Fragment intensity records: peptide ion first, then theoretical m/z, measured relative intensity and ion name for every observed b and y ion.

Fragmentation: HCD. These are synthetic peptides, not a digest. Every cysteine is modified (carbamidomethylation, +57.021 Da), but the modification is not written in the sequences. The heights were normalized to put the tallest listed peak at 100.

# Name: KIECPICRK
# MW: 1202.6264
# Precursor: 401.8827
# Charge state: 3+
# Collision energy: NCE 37
No.,mz,Int.,annotation
1,147.113,45,y1
2,242.186,15,b2
3,303.214,22,y2
4,337.194,23,y5^2
5,371.229,13,b3
6,417.210,14,y6^2
7,463.245,100,y3
8,531.260,18,b4
9,576.329,37,y4
10,673.381,97,y5
11,833.412,20,y6
12,962.455,7,y7

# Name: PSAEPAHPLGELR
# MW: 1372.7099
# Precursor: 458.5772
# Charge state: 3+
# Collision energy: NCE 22
No.,mz,Int.,annotation
1,175.119,2,y1
2,185.092,19,b2
3,256.129,4,b3
4,288.203,17,y2
5,342.706,54,y6^2
6,345.664,42,b7^2
7,385.172,13,b4
8,411.235,9,y7^2
9,450.732,7,b9^2
10,474.267,12,y4
11,495.280,40,y9^2
12,543.764,16,b11^2
13,553.262,17,b6
14,559.801,8,y10^2
15,587.351,5,y5
16,595.320,58,y11^2
17,638.836,100,y12^2
18,684.404,43,y6
19,690.321,20,b7

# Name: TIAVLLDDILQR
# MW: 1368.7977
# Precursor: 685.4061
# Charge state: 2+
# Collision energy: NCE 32
No.,mz,Int.,annotation
1,175.119,12,y1
2,215.139,83,b2
3,286.176,100,b3
4,303.178,10,y2
5,385.245,30,b4
6,416.262,11,y3
7,436.745,1,y7^2
8,493.287,2,y8^2
9,498.329,8,b5
10,529.346,25,y4
11,611.413,1,b6
12,644.373,29,y5
13,726.440,1,b7
14,759.400,57,y6
15,841.467,1,b8
16,872.484,81,y7
17,954.551,1,b9
18,985.568,90,y8
19,1084.636,30,y9
20,1155.673,67,y10
21,1268.757,1,y11

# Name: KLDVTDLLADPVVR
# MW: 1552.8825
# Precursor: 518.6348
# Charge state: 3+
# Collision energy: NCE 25
No.,mz,Int.,annotation
1,175.119,2,y1
2,235.658,38,y4^2
3,242.186,1,b2
4,274.187,2,y2
5,279.168,1,b5^2
6,293.171,8,y5^2
7,328.690,2,y6^2
8,336.682,1,b6^2
9,357.213,1,b3
10,373.256,5,y3
11,385.232,5,y7^2
12,393.224,7,b7^2
13,441.774,1,y8^2
14,449.766,8,b8^2
15,456.282,4,b4
16,470.309,100,y4
17,485.284,3,b9^2
18,542.798,1,b10^2
19,557.329,2,b5
20,585.336,49,y5
21,591.324,1,b11^2
22,656.373,82,y6
23,672.356,39,b6
24,769.457,13,y7
25,785.440,99,b7
26,882.541,1,y8
27,898.524,24,b8
28,969.562,3,b9
29,1084.589,5,b10

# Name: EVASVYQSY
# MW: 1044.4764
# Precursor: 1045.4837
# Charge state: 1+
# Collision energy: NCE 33
No.,mz,Int.,annotation
1,182.081,47,y1
2,229.118,100,b2
3,269.113,22,y2
4,300.155,57,b3
5,387.187,83,b4
6,397.172,10,y3
7,486.256,20,b5
8,649.319,4,b6
9,777.378,1,b7

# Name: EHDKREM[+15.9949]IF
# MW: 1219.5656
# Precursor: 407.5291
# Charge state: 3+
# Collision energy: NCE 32
No.,mz,Int.,annotation
1,166.086,100,y1
2,267.109,28,b2
3,333.670,5,b5^2
4,382.136,9,b3
5,398.191,12,b6^2
6,426.206,11,y3
7,471.709,19,b7^2
8,528.251,2,b8^2
9,546.269,2,y8^2
10,795.374,2,b6
11,942.410,5,b7

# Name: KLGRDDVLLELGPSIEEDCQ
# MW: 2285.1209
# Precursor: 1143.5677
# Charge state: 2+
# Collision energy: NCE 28
No.,mz,Int.,annotation
1,147.076,16,y1
2,242.186,4,b2
3,299.208,1,b3
4,307.107,48,y2
5,422.134,19,y3
6,455.309,6,b4
7,551.177,15,y4
8,570.325,26,b10^2
9,570.336,26,b5
10,626.867,4,b11^2
11,655.377,6,b12^2
12,680.219,31,y5
13,685.363,39,b6
14,703.904,2,b13^2
15,747.420,11,b14^2
16,784.431,33,b7
17,793.303,13,y6
18,803.962,9,b15^2
19,868.483,21,b16^2
20,880.335,2,y7
21,897.515,44,b8
22,933.004,19,b17^2
23,977.388,62,y8
24,990.518,61,b18^2
25,1010.599,73,b9
26,1022.978,4,y18^2
27,1034.410,100,y9
28,1070.533,23,b19^2
29,1079.520,12,y19^2
30,1139.642,91,b10
31,1147.494,35,y10
32,1252.726,79,b11
33,1276.536,13,y11
34,1309.747,44,b12
35,1389.620,6,y12
36,1493.832,3,b14
37,1606.916,3,b15